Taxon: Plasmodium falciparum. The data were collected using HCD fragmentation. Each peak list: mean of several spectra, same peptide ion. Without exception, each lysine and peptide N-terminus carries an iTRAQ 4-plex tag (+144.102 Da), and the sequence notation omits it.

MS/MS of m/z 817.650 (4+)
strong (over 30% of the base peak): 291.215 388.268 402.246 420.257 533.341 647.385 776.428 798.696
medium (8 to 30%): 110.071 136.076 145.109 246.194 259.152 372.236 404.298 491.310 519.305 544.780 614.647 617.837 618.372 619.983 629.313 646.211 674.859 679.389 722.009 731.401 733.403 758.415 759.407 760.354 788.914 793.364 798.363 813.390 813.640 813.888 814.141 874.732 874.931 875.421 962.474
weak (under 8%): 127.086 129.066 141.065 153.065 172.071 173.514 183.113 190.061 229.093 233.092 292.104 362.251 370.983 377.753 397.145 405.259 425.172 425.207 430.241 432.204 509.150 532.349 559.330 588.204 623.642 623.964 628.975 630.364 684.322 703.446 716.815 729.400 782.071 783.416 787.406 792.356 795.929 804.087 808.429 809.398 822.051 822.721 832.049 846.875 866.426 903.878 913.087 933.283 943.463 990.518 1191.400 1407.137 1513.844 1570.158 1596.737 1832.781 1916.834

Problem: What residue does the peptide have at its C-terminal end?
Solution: K (lysine).

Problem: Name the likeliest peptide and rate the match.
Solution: NIFVDNDKNINGDHYDDDVENIEK
ID confidence: 99%
Not ruled out: none close

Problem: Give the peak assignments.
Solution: H immonium 110.071 | Y immonium 136.076 | cleaved tag 145.109 | NG internal 172.071 | b1 259.152 | y1 291.215 | b2 372.236 | y2-H2O 402.246 | y2 420.257 | a3 491.310 | YDDD internal 509.150 | b3 519.305 | y3 533.341 | b8 2+ 617.837 | b4 618.372 | y4-NH3 630.364 | y4 647.385 | b9 2+ 674.859 | b10 2+ 731.401 | b5 733.403 | y5-H2O 758.415 | y5-NH3 759.407 | y5 776.428 | b18 3+ 798.363 | parent-NH3 4+ 813.390 | parent-NH3 4+ isotope 813.640 | parent-NH3 4+ 2nd isotope 813.888 | parent-NH3 4+ 3rd isotope 814.141 | y13 2+ 846.875 | b7 962.474 | y7 990.518

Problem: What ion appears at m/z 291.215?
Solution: m/z 291.215 is labelled y1, which refers to the last residue (K), charge 1+.